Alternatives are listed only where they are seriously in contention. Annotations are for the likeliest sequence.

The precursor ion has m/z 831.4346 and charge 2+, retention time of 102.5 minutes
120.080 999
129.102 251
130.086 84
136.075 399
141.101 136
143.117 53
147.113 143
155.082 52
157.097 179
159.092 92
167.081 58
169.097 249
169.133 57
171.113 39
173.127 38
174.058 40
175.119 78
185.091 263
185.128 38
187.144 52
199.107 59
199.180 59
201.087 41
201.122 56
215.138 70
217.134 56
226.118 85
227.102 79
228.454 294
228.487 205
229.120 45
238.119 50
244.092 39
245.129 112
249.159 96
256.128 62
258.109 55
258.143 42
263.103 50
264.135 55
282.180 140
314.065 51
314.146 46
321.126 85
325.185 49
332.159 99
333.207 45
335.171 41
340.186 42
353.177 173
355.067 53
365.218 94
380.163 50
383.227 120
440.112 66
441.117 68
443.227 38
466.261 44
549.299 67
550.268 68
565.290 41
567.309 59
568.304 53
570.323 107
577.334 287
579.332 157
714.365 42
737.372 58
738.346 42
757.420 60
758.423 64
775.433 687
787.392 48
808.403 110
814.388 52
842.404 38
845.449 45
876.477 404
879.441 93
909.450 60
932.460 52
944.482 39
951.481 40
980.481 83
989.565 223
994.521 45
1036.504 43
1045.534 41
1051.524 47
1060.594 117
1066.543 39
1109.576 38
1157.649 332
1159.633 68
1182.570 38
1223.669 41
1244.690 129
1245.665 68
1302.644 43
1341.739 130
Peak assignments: 147.11 -> y1+, 333.21 -> y3+, 577.33 -> y5+, 775.43 -> y7+, 876.48 -> y8+, 989.57 -> y9+, 1060.59 -> y10+, 1157.65 -> y11+, 579.33 -> y11++, 1244.69 -> y12+, 1341.74 -> y13+, 174.06 -> b1+, 321.13 -> b2+, 1182.57 -> b11+, 129.10 -> y1-H2O+, 130.09 -> y1-NH3+, 757.42 -> y7-H2O+, 570.32 -> y11-H2O++, 238.12 -> int. SPA-H2O, 256.13 -> int. SPA, 282.18 -> int. PAL, 314.15 -> int. FPS-H2O, 332.16 -> int. FPS, 383.23 -> int. PALT, 443.23 -> int. PTPF, 466.26 -> int. PSPAL, 567.31 -> int. PSPALT, 120.08 -> imm. F
Suggested sequence: [+42.0106]-MFPSPALTPTPFSVK 0.99
Mods: acetylation on the N-terminus
Elemental formula: C79H120N16O21S
Error: +0.7 ppm
Bonds covered: 12 of 14
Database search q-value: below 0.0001
Species: Homo sapiens
Precursor neutral mass: 1660.855 Da
Order taken from the database: P9-T10, S13-V14

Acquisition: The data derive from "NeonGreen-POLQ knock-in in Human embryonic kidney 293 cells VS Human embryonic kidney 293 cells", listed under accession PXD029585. This sample is of Homo sapiens origin. Sample conditions: strain: HEK-293T; material: nuclear extract; extract: mNeonGreen-Trap immunoprecipitation. Digest: trypsin. Measured on Orbitrap Exploris 480 (HCD).